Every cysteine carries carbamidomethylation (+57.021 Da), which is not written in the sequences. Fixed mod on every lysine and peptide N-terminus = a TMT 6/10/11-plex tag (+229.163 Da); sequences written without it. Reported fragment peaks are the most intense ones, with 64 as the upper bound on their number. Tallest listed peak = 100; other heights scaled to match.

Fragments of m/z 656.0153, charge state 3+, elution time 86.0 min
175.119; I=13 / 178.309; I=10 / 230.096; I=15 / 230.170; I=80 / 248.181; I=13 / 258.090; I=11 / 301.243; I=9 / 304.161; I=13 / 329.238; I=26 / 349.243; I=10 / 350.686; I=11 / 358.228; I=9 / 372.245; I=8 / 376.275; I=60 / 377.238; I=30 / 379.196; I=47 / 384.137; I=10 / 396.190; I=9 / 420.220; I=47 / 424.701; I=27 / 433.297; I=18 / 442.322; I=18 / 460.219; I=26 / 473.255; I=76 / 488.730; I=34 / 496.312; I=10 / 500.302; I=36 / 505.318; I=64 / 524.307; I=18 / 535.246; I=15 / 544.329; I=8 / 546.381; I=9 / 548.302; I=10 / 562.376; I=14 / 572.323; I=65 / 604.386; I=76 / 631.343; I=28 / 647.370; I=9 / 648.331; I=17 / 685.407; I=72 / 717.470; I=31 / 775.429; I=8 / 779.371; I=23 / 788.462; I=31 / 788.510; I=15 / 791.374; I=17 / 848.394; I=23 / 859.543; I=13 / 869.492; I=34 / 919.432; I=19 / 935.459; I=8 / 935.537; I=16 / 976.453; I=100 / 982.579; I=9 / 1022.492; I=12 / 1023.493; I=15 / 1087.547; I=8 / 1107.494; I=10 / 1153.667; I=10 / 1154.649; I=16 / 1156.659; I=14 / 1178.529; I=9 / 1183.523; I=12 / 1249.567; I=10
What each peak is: 230.170 [intact tag]; 372.245 [b2]; 376.275 [y1]; 500.302 [b3]; 505.318 [y2]; 524.307 [y8(2+)]; 604.386 [y3]; 631.343 [b4]; 717.470 [y4]; 788.510 [y5]; 791.374 [b5]; 848.394 [b6]; 859.543 [y6]; 919.432 [b7]; 976.453 [b8]; 1107.494 [b9]; 1178.529 [b10]; 1249.567 [b11]
Call: AAQMCGAGMAAIVEK (prob. 0.99)
Calculated mass: 1965.0252 Da | Intensity explained: 40% | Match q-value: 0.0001 | Protein: Hexokinase HKDC1 (Hkdc1, Q91W97) | Position in protein: 827-841 | Taxon: Mus musculus | Neutral mass: 1965.024 Da | Order not fixed by the main ion series: A1-A2
Likely interfering peptide: QDVLPCSGVMLDGTSR (3+, m/z 655.33): 175.119 [y1]; 420.220 [y4]; 473.255 [b2]; 535.246 [y5]; 572.323 [b3]; 648.331 [y6]; 685.407 [b4]; 779.371 [y7]; 935.459 [y9]; 1022.492 [y10]

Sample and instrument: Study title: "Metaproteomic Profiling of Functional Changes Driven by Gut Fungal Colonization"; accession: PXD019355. In terms of species, the sample is from Mus musculus. Recorded for this sample: material: jejunal tissue. For digestion, trypsin was used. Spectra were recorded on Orbitrap Fusion Lumos using HCD fragmentation.